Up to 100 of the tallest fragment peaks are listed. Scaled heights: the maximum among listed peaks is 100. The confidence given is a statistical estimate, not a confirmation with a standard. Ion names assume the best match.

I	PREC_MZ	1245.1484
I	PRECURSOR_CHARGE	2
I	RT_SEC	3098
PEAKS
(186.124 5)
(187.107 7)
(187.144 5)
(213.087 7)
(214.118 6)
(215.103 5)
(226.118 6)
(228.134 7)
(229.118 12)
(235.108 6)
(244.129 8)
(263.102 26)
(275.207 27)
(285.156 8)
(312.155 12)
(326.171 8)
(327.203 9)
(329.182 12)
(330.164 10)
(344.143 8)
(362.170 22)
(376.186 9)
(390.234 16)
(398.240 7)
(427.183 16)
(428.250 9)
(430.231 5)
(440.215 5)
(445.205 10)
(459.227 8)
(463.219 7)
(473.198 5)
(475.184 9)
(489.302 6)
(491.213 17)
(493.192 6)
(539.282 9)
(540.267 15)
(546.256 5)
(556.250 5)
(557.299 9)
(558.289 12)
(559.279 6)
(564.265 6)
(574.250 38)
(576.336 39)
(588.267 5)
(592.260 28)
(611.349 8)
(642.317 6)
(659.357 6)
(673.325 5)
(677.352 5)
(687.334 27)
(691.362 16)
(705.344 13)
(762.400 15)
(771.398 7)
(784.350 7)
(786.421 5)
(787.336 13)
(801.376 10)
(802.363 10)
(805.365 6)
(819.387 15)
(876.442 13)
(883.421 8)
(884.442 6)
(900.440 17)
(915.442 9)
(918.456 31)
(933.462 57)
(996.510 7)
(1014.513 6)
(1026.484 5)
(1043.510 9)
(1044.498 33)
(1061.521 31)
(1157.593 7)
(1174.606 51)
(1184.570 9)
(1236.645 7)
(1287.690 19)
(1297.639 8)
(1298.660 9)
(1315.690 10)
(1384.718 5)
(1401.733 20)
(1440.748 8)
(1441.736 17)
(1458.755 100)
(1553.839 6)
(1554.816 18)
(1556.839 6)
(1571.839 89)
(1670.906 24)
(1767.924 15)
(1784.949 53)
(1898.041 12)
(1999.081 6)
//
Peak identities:
m/z 275.207: y2 +KK
m/z 390.234: y3 +D
m/z 489.302: y4 +V
m/z 576.336: y5 +S
m/z 691.362: y6 +D
m/z 762.400: y7 +A
m/z 876.442: y8 +N
m/z 933.462: y9 +G
m/z 1061.521: y10 +Q
m/z 1174.606: y11 +I
m/z 1287.690: y12 +I
m/z 1401.733: y13 +N
m/z 1458.755: y14 +G
m/z 1571.839: y15 +L
m/z 786.421: y15++
m/z 1670.906: y16 +V
m/z 1784.949: y17 +N
m/z 1898.041: y18 +I
m/z 1999.081: y19 +T
m/z 263.102: b2 +FD
m/z 362.170: b3 +V
m/z 491.213: b4 +E
m/z 592.260: b5 +T
m/z 705.344: b6 +I
m/z 819.387: b7 +N
m/z 918.456: b8 +V
m/z 1315.690: b12
m/z 1556.839: b14 +IQ
m/z 1043.510: y10-H2O
m/z 1044.498: y10-NH3
m/z 1384.718: y13-NH3
m/z 1440.748: y14-H2O
m/z 1441.736: y14-NH3
m/z 1553.839: y15-H2O
m/z 1554.816: y15-NH3
m/z 1767.924: y17-NH3
m/z 473.198: b4-H2O
m/z 574.250: b5-H2O
m/z 687.334: b6-H2O
m/z 801.376: b7-H2O
m/z 802.363: b7-NH3
m/z 900.440: b8-H2O
m/z 1014.513: b9-NH3
m/z 1298.660: b12-NH3
m/z 235.108: a2
m/z 463.219: a4
m/z 564.265: a5
m/z 677.352: a6
m/z 1236.645: precursor-NH3++
m/z 186.124: int. NV-CO
m/z 187.107: int. SV
m/z 214.118: int. NV
m/z 215.103: int. DV
m/z 228.134: int. IN
m/z 229.118: int. VE
m/z 244.129: int. DK
m/z 285.156: int. LGN
m/z 312.155: int. VET-H2O
m/z 327.203: int. INV
m/z 329.182: int. TIN
m/z 330.164: int. VET
m/z 344.143: int. DVE
m/z 398.240: int. LGNI
m/z 428.250: int. TINV
m/z 430.231: int. SVDK
Ranked matches:
- FDVETINVLGNIIQGNADSVDKK	secure, 99%
PTMs: none
Chemical formula: C108H177N29O38
Precursor mass error: +0.5 ppm
Matched intensity: 81%
Taxon: Drosophila melanogaster
Observed mass: 2488.282 Da

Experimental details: Derived from Drosophila melanogaster. The study asks which fat body-derived humoral proteins, secreted through the Golgi, support wing imaginal disc repair in Drosophila larvae. Golgi-targeted (Mgat2-V5-TurboID), ER-targeted (BirA*G3-ER) or cytosolic (V5-TurboID) biotin ligases were expressed in the fat body. Biotinylated hemolymph proteins were profiled at 0 h and 6 h after genetic wing disc ablation, or without ablation, in three biological replicates. Recorded for this sample: material: larval hemolymph; genotype: fat body Mgat2-V5-TurboID (Golgi-targeted); treatment: wing disc ablation. Digestion protease: trypsin. Spectra were acquired by HCD fragmentation; the instrument was Q Exactive.